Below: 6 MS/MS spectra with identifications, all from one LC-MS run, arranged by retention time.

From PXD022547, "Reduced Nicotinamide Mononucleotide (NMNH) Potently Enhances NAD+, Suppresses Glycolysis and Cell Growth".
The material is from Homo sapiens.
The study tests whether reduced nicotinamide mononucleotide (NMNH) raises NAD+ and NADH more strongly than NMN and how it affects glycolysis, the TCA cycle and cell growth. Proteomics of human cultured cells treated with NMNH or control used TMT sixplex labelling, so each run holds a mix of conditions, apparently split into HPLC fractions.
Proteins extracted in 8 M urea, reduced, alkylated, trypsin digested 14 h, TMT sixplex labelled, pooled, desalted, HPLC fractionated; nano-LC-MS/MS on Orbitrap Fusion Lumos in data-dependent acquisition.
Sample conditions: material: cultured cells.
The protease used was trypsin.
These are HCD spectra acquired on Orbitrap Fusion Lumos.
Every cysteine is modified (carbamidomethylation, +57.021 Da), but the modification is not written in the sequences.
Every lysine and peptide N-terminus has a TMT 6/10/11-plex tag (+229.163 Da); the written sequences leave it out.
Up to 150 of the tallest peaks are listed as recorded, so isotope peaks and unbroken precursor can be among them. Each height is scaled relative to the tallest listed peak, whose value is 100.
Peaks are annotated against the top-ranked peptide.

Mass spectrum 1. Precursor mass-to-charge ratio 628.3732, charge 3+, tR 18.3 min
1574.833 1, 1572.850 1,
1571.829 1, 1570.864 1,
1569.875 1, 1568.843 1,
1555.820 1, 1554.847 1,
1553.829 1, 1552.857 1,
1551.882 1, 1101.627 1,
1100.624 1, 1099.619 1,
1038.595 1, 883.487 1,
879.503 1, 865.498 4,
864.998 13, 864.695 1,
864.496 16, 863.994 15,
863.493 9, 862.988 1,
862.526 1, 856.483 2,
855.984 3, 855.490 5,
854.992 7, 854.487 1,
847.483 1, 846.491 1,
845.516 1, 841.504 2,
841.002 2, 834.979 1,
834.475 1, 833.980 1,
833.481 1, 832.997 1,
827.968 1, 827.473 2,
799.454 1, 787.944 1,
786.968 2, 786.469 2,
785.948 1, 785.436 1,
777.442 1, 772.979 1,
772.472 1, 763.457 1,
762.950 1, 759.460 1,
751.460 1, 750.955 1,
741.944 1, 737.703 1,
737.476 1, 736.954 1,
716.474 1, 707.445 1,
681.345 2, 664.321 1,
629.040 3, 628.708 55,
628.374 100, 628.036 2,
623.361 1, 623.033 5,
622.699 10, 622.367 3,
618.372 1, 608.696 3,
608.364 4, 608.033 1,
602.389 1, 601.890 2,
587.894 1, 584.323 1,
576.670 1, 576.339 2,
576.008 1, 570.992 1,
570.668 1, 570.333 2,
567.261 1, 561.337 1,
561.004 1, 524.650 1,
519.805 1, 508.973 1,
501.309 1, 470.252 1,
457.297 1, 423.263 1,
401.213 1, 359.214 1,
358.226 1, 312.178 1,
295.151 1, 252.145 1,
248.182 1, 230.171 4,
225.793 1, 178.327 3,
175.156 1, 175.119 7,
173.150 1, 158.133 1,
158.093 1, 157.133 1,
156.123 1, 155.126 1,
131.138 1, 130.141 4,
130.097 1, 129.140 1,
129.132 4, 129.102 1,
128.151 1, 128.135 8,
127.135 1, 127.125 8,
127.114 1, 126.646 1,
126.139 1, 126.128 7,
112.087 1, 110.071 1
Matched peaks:
| m/z | ion |
|---|---|
| 175.119 | y1 |
| 312.178 | y2 |
| 470.252 | y4 |
| 681.345 | y6 |
| 1038.595 | y7 |
| 519.805 | y7^2+ |
| 584.323 | y8^2+ |
| 762.950 | y9^2+ |
| 508.973 | y9^3+ |
| 359.214 | b1 |
| 716.474 | b2 |
| 845.516 | b3 |
| 423.263 | b3^2+ |
| 601.890 | b4^2+ |
| 707.445 | b6^2+ |
| 750.955 | b7^2+ |
| 786.469 | b8^2+ |
| 854.992 | b9^2+ |
| 158.093 | y1-NH3 |
| 295.151 | y2-NH3 |
| 567.261 | y5-NH3 |
| 664.321 | y6-NH3 |
| 741.944 | b7-H2O^2+ |
| 846.491 | b9-NH3^2+ |
| 622.367 | precursor-H2O^3+ |
| 622.699 | precursor-NH3^3+ |
| 628.374 | precursor^3+ |
| 110.071 | imm. H |
| 112.087 | imm. R-NH3 |
| 230.171 | intact tag |
| 126.128 | tag reporter |
| 127.125 | tag reporter |
| 127.135 | tag reporter |
| 128.135 | tag reporter |
| 129.132 | tag reporter |
| 129.140 | tag reporter |
| 130.141 | tag reporter |
| 131.138 | tag reporter |
| 602.389 | b4^2+ M+1 |
| 623.033 | precursor-NH3^3+ M+1 |
| 628.708 | precursor^3+ M+1 |
| 629.040 | precursor^3+ M+2 |
| 751.460 | b7^2+ M+1 |
| 763.457 | y9^2+ M+1 |
| 786.968 | b8^2+ M+1 |
| 855.490 | b9^2+ M+1 |
| 855.984 | b9^2+ M+2 |
| 856.483 | b9^2+ M+3 |
Plausible peptides: {"EKEKPNSAHR": "near certain"}

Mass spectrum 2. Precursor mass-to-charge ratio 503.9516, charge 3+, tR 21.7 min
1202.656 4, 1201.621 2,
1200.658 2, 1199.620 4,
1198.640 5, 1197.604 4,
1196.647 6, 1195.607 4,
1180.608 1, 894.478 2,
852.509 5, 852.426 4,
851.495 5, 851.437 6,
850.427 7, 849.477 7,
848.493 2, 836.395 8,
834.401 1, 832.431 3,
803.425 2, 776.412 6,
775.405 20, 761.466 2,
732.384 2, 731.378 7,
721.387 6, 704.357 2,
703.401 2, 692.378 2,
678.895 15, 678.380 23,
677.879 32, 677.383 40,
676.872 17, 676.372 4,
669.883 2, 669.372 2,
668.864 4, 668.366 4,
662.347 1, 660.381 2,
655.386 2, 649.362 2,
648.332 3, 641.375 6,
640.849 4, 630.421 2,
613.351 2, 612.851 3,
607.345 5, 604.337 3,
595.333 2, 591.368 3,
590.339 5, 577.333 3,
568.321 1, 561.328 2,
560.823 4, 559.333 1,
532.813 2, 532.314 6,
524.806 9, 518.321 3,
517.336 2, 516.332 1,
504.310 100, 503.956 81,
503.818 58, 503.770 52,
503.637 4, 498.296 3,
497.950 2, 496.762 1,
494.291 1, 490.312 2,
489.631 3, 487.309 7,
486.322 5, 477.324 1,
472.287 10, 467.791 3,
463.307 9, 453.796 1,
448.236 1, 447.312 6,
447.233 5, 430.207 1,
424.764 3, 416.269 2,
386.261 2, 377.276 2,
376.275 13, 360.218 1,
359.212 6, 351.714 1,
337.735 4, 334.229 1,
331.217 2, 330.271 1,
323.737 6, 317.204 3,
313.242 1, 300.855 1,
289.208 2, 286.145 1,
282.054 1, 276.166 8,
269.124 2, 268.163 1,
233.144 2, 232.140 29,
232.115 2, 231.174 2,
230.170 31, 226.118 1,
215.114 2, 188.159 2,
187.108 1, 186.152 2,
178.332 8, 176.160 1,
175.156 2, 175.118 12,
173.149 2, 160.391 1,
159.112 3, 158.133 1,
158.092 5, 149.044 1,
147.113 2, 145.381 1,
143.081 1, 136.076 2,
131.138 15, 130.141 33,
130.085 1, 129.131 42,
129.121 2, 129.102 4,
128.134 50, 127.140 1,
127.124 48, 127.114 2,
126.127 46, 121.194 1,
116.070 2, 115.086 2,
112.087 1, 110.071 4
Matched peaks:
| m/z | ion |
|---|---|
| 175.118 | y1 |
| 447.233 | y4 |
| 836.395 | y7 |
| 317.204 | b1 |
| 337.735 | b2^2+ |
| 386.261 | b3^2+ |
| 467.791 | b4^2+ |
| 532.314 | b5^2+ |
| 560.823 | b6^2+ |
| 604.337 | b7^2+ |
| 668.366 | b8^2+ |
| 158.092 | y1-NH3 |
| 430.207 | y4-NH3 |
| 215.114 | y4-H2O^2+ |
| 595.333 | b7-H2O^2+ |
| 289.208 | a1 |
| 497.950 | precursor-H2O^3+ |
| 503.956 | precursor^3+ |
| 112.087 | imm. R-NH3 |
| 136.076 | imm. Y |
| 230.170 | intact tag |
| 126.127 | tag reporter |
| 127.124 | tag reporter |
| 127.140 | tag reporter |
| 128.134 | tag reporter |
| 129.131 | tag reporter |
| 130.141 | tag reporter |
| 131.138 | tag reporter |
| 231.174 | intact tag M+1 |
| 448.236 | y4 M+1 |
| 532.813 | b5^2+ M+1 |
| 561.328 | b6^2+ M+1 |
| 668.864 | b8^2+ M+1 |
Plausible peptides: {"SKPYEGSQR": "very likely"}

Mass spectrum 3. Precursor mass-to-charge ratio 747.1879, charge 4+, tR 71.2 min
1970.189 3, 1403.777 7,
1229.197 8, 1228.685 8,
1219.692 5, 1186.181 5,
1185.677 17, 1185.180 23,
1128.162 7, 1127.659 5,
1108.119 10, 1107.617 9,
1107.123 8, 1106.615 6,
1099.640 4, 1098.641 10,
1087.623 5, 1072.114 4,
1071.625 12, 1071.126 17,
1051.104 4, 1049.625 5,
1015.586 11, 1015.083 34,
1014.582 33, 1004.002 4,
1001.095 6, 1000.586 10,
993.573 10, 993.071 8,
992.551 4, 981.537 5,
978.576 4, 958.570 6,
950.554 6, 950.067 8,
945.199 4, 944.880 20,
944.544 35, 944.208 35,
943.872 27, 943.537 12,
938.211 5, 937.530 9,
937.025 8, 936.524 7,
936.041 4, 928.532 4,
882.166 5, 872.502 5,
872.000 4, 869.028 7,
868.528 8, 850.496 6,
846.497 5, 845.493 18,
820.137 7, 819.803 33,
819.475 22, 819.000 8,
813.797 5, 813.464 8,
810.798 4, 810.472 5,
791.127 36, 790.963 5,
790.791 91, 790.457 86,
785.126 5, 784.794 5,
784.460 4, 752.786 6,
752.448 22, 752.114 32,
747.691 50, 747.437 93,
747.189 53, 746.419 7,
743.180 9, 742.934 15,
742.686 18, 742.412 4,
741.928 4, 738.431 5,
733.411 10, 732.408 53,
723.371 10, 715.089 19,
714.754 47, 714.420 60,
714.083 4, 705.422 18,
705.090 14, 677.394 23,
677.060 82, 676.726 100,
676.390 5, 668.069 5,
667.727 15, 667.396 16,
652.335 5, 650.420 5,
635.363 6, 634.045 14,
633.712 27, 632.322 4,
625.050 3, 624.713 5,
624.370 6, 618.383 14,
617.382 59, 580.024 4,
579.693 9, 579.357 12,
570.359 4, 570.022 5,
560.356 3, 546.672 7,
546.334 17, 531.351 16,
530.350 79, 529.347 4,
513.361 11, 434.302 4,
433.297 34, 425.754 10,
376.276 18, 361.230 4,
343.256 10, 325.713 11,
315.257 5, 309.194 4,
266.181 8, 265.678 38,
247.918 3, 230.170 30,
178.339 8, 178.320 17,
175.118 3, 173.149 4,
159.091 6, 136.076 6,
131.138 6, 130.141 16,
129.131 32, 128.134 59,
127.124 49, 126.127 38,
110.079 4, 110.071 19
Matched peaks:
| m/z | ion |
|---|---|
| 376.276 | y1 |
| 433.297 | y2 |
| 530.350 | y3 |
| 265.678 | y3^2+ |
| 617.382 | y4 |
| 309.194 | y4^2+ |
| 732.408 | y5 |
| 845.493 | y6 |
| 958.570 | y7 |
| 1087.623 | y8 |
| 784.460 | y15^3+ |
| 343.256 | b1 |
| 635.363 | b3 |
| 819.000 | b8^2+ |
| 546.334 | b8^3+ |
| 868.528 | b9^2+ |
| 579.357 | b9^3+ |
| 950.067 | b10^2+ |
| 633.712 | b10^3+ |
| 1014.582 | b11^2+ |
| 676.726 | b11^3+ |
| 1071.126 | b12^2+ |
| 714.420 | b12^3+ |
| 1127.659 | b13^2+ |
| 752.114 | b13^3+ |
| 1185.180 | b14^2+ |
| 790.457 | b14^3+ |
| 1228.685 | b15^2+ |
| 819.475 | b15^3+ |
| 1219.692 | b15-H2O^2+ |
| 315.257 | a1 |
| 742.686 | precursor-H2O^4+ |
| 742.934 | precursor-NH3^4+ |
| 747.189 | precursor^4+ |
| 136.076 | imm. Y |
| 230.170 | intact tag |
| 126.127 | tag reporter |
| 127.124 | tag reporter |
| 128.134 | tag reporter |
| 129.131 | tag reporter |
| 130.141 | tag reporter |
| 131.138 | tag reporter |
| 266.181 | y3^2+ M+1 |
| 434.302 | y2 M+1 |
| 531.351 | y3 M+1 |
| 546.672 | b8^3+ M+1 |
| 579.693 | b9^3+ M+1 |
| 580.024 | b9^3+ M+2 |
| 618.383 | y4 M+1 |
| 634.045 | b10^3+ M+1 |
| 677.060 | b11^3+ M+1 |
| 677.394 | b11^3+ M+2 |
| 714.754 | b12^3+ M+1 |
| 715.089 | b12^3+ M+2 |
| 733.411 | y5 M+1 |
| 743.180 | precursor-NH3^4+ M+1 |
| 747.437 | precursor^4+ M+1 |
| 747.691 | precursor^4+ M+2 |
| 752.448 | b13^3+ M+1 |
| 752.786 | b13^3+ M+2 |
| 784.794 | y15^3+ M+1 |
| 785.126 | y15^3+ M+2 |
| 790.791 | b14^3+ M+1 |
| 791.127 | b14^3+ M+2 |
| 819.803 | b15^3+ M+1 |
| 820.137 | b15^3+ M+2 |
| 846.497 | y6 M+1 |
| 869.028 | b9^2+ M+1 |
| 1015.083 | b11^2+ M+1 |
| 1015.586 | b11^2+ M+2 |
| 1071.625 | b12^2+ M+1 |
| 1128.162 | b13^2+ M+1 |
| 1185.677 | b14^2+ M+1 |
| 1186.181 | b14^2+ M+2 |
| 1229.197 | b15^2+ M+1 |
Plausible peptides: {"LYEGKTKEVYELLDSPGK": "near certain"}

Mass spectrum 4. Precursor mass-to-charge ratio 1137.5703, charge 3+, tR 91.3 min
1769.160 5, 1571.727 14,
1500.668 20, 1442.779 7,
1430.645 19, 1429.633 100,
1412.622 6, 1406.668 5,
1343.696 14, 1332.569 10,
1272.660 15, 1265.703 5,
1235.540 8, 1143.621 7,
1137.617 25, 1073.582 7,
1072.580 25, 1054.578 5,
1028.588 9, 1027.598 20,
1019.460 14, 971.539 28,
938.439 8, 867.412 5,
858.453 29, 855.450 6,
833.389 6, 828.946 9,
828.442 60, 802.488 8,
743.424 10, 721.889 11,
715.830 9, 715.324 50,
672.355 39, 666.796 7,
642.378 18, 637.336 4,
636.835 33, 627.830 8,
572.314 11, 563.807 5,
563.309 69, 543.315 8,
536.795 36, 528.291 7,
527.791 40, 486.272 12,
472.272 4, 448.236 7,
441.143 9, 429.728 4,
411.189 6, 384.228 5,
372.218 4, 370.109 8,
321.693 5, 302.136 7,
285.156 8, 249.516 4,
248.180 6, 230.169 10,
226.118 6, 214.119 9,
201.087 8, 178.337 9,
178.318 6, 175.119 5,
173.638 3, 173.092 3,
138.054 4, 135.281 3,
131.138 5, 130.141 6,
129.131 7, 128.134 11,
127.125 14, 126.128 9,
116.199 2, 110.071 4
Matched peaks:
| m/z | ion |
|---|---|
| 175.119 | y1 |
| 448.236 | y3 |
| 833.389 | y7 |
| 1019.460 | y9 |
| 1235.540 | y11 |
| 1332.569 | y12 |
| 666.796 | y12^2+ |
| 1429.633 | y13 |
| 715.324 | y13^2+ |
| 1500.668 | y14 |
| 1571.727 | y15 |
| 472.272 | b2 |
| 543.315 | b3 |
| 642.378 | b4 |
| 743.424 | b5 |
| 858.453 | b6 |
| 971.539 | b7 |
| 1072.580 | b8 |
| 1143.621 | b9 |
| 1272.660 | b10 |
| 1343.696 | b11 |
| 1442.779 | b12 |
| 1412.622 | y13-NH3 |
| 1054.578 | b8-H2O |
| 173.092 | internal TA |
| 201.087 | internal AE |
| 214.119 | internal VN |
| 285.156 | internal NAV |
| 302.136 | internal TAE |
| 411.189 | internal PPSE |
| 230.169 | intact tag |
| 126.128 | tag reporter |
| 127.125 | tag reporter |
| 128.134 | tag reporter |
| 129.131 | tag reporter |
| 130.141 | tag reporter |
| 131.138 | tag reporter |
| 715.830 | y13^2+ M+1 |
| 1073.582 | b8 M+1 |
| 1430.645 | y13 M+1 |
Plausible peptides: {"QNAVTDLTAEAVNVAIAAPPSEGEANAELCR": "near certain"}

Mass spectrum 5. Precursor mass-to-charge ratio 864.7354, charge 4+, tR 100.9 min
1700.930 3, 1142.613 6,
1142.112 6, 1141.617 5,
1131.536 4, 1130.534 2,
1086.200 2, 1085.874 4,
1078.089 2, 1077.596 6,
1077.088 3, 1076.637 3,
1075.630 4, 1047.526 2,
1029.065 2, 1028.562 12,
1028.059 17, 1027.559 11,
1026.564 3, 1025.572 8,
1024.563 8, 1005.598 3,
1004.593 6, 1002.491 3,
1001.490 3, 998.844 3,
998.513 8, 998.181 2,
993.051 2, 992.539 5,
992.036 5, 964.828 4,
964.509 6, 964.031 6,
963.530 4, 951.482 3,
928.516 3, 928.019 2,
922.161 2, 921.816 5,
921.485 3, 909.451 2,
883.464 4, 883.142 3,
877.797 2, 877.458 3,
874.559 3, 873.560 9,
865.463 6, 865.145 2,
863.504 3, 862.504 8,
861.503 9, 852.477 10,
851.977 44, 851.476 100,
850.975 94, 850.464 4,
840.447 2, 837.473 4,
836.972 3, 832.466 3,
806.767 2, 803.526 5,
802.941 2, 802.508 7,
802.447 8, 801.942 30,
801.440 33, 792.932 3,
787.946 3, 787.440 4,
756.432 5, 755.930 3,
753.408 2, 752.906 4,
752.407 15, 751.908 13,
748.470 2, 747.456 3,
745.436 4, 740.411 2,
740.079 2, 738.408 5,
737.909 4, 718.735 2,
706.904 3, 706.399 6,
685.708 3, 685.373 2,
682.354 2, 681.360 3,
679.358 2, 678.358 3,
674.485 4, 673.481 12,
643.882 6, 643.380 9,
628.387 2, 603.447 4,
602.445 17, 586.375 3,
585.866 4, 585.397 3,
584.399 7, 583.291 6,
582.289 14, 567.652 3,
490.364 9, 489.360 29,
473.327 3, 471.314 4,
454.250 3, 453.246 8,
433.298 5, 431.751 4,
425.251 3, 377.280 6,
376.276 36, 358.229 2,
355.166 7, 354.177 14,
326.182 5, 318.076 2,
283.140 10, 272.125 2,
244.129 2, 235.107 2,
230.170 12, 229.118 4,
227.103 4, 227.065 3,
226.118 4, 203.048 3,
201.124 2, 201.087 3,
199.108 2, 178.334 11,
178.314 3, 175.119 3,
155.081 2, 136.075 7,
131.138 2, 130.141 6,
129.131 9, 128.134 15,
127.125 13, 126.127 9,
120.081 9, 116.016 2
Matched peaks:
| m/z | ion |
|---|---|
| 376.276 | y1 |
| 489.360 | y2 |
| 602.445 | y3 |
| 673.481 | y4 |
| 873.560 | y6 |
| 1004.593 | y7 |
| 1075.630 | y8 |
| 585.866 | b7^2+ |
| 643.380 | b8^2+ |
| 751.908 | b10^2+ |
| 801.440 | b11^2+ |
| 1700.930 | b12 |
| 850.975 | b12^2+ |
| 928.019 | b14^2+ |
| 963.530 | b15^2+ |
| 992.036 | b16^2+ |
| 1027.559 | b17^2+ |
| 1077.088 | b18^2+ |
| 1141.617 | b19^2+ |
| 792.932 | b11-NH3^2+ |
| 155.081 | internal PG |
| 201.087 | internal AE |
| 201.124 | internal ID-CO |
| 226.118 | internal PGA |
| 229.118 | internal ID |
| 272.125 | internal AEA |
| 283.140 | internal PGAG |
| 354.177 | internal PGAGA |
| 453.246 | internal PGAGAV |
| 230.170 | intact tag |
| 126.127 | tag reporter |
| 127.125 | tag reporter |
| 128.134 | tag reporter |
| 129.131 | tag reporter |
| 130.141 | tag reporter |
| 131.138 | tag reporter |
| 377.280 | y1 M+1 |
| 454.250 | internal PGAGAV M+1 |
| 490.364 | y2 M+1 |
| 603.447 | y3 M+1 |
| 643.882 | b8^2+ M+1 |
| 674.485 | y4 M+1 |
| 752.407 | b10^2+ M+1 |
| 752.906 | b10^2+ M+2 |
| 753.408 | b10^2+ M+3 |
| 801.942 | b11^2+ M+1 |
| 802.447 | b11^2+ M+2 |
| 851.476 | b12^2+ M+1 |
| 851.977 | b12^2+ M+2 |
| 852.477 | b12^2+ M+3 |
| 874.559 | y6 M+1 |
| 928.516 | b14^2+ M+1 |
| 964.031 | b15^2+ M+1 |
| 992.539 | b16^2+ M+1 |
| 1005.598 | y7 M+1 |
| 1028.059 | b17^2+ M+1 |
| 1028.562 | b17^2+ M+2 |
| 1029.065 | b17^2+ M+3 |
| 1076.637 | y8 M+1 |
| 1077.596 | b18^2+ M+1 |
| 1078.089 | b18^2+ M+2 |
| 1142.112 | b19^2+ M+1 |
| 1142.613 | b19^2+ M+2 |
Plausible peptides: {"AVKNAIDDGCVVPGAGAVEVAMAEALIK": "near certain"}

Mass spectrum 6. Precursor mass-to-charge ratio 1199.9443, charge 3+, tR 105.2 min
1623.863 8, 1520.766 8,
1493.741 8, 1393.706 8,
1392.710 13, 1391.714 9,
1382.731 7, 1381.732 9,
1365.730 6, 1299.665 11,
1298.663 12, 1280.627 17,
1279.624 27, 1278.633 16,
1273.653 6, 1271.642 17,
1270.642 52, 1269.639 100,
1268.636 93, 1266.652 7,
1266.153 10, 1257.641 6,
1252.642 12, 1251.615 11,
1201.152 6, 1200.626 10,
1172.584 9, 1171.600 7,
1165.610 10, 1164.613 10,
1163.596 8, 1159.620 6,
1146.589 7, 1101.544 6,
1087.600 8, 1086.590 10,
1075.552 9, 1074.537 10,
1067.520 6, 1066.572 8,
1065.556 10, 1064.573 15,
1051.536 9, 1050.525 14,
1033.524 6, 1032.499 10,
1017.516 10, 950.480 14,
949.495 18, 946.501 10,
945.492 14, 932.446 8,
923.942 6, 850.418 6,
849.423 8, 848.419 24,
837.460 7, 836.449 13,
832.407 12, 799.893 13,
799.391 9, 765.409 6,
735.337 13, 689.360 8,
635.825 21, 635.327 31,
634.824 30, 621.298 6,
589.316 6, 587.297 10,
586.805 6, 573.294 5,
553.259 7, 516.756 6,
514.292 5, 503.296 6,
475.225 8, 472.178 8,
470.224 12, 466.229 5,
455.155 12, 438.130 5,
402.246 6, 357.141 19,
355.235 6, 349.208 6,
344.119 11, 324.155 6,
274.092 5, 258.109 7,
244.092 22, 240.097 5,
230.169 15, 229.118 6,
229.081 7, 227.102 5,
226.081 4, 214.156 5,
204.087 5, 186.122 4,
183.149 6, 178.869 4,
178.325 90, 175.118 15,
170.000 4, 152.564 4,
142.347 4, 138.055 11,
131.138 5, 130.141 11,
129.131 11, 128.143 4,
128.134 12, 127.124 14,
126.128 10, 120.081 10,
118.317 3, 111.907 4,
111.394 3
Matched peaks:
| m/z | ion |
|---|---|
| 175.118 | y1 |
| 402.246 | y3 |
| 832.407 | y7 |
| 945.492 | y8 |
| 1074.537 | y9 |
| 1171.600 | y10 |
| 1268.636 | y11 |
| 634.824 | y11^2+ |
| 1381.732 | y12 |
| 621.298 | b3 |
| 735.337 | b4 |
| 848.419 | b5 |
| 1050.525 | b7 |
| 1163.596 | b8 |
| 1278.633 | b9 |
| 1391.714 | b10 |
| 1251.615 | y11-NH3 |
| 1266.153 | y22-NH3^2+ |
| 932.446 | b6-NH3 |
| 1032.499 | b7-H2O |
| 1146.589 | b8-NH3 |
| 324.155 | internal PPE |
| 344.119 | internal NND |
| 355.235 | internal LLQ |
| 472.178 | internal QNND |
| 230.169 | intact tag |
| 126.128 | tag reporter |
| 127.124 | tag reporter |
| 128.134 | tag reporter |
| 129.131 | tag reporter |
| 130.141 | tag reporter |
| 131.138 | tag reporter |
| 635.327 | y11^2+ M+1 |
| 635.825 | y11^2+ M+2 |
| 849.423 | b5 M+1 |
| 946.501 | y8 M+1 |
| 1051.536 | b7 M+1 |
| 1266.652 | y22-NH3^2+ M+1 |
| 1269.639 | y11 M+1 |
| 1270.642 | y11 M+2 |
| 1271.642 | y11 M+3 |
| 1382.731 | y12 M+1 |
| 1392.710 | b10 M+1 |
| 1393.706 | b10 M+2 |
Plausible peptides: {"MMENLTTLDLQNNDLLQIPPELGNCVNLR": "near certain"}